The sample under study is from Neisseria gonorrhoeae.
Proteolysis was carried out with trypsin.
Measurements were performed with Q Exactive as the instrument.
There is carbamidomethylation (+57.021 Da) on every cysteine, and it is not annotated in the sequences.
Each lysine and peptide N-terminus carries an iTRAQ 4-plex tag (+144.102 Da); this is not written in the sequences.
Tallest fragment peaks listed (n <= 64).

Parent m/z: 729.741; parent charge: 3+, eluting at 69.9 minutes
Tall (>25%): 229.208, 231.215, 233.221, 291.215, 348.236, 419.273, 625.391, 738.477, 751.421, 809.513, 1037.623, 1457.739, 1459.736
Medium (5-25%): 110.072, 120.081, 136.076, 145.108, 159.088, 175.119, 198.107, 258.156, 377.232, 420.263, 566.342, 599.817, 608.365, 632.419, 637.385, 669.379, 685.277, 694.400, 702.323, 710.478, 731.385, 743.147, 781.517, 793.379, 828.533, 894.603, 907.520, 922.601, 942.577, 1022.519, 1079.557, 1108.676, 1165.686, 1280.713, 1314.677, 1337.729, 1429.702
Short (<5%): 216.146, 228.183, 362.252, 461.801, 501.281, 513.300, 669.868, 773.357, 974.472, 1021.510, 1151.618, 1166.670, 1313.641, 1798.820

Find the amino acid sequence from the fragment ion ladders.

Precursor neutral mass is 2186.201 Da (m/z 729.741, charge state 3+).

y ladder from the C-terminus, baseline water + proton = 19.018:
y1 291.215: +272.197 = K(+144.10)
y2 348.236: +57.021 = G
y3 419.273: +71.037 = A
y4 566.342: +147.069 = F
y5 637.385: +71.043 = A
y6 694.400: +57.015 = G
y7 751.421: +57.021 = G
y(n) 907.520: +156.099 = a gap that could be R, or G + V
y(n) 1079.557: +172.037 = a gap that could be D + G
Subtracting the last y ion from MH+: 1107.65 = a gap that this step does not resolve

With a proton (1.007) as the starting point, the b ladder from the N-terminus reads:
b(n) 625.391: +624.384 = a gap that this step does not resolve
b(n) 738.477: +113.086 = L/I
b(n) 809.513: +71.036 = A
b(n) 922.601: +113.088 = L/I
b(n) 1037.623: +115.022 = D
b(n) 1165.686: +128.063 = a gap that could be Q, or A + G
b(n) 1280.713: +115.027 = tentatively D
b(n) 1337.729: +57.016 = G

b 1037.623 plus y 1079.557 differs from the neutral mass plus two protons by 71.04 = A
b 1165.686 plus y 1079.557 differs from the neutral mass plus two protons by 57.03 = G
b 1337.729 plus y 751.421 differs from the neutral mass plus two protons by 99.07 = V

Together the steps give (624.384 Da)LALDAG(115.027 Da)GVGGAFAGK, with each open stretch written as its mass. L = Leu or Ile.

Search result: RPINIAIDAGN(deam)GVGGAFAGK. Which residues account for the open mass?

- (itraq4)-RPIN: calculated 624.383, observed 624.384
- N(deam): calculated 115.027, observed 115.027
Peptide mass: 2186.205 Da (calculated).

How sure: near certain
Peak identities: b8 1037.623 | b6 809.513 | y7 751.421 | y1 291.215 | y2 348.236 | b4 625.391 | b5 738.477 | y3 419.273 | b11 1280.713 | a5 710.478 | y4 566.342 | b12 1337.729 | y6 694.400 | tag ion 145.108 | immonium F 120.081 | a6 781.517 | a7 894.603 | y9 907.520 | b10 1165.686 | b4-17 608.365 | y5 637.385 | b7 922.601 | y11 1079.557 | b7(2+) 461.801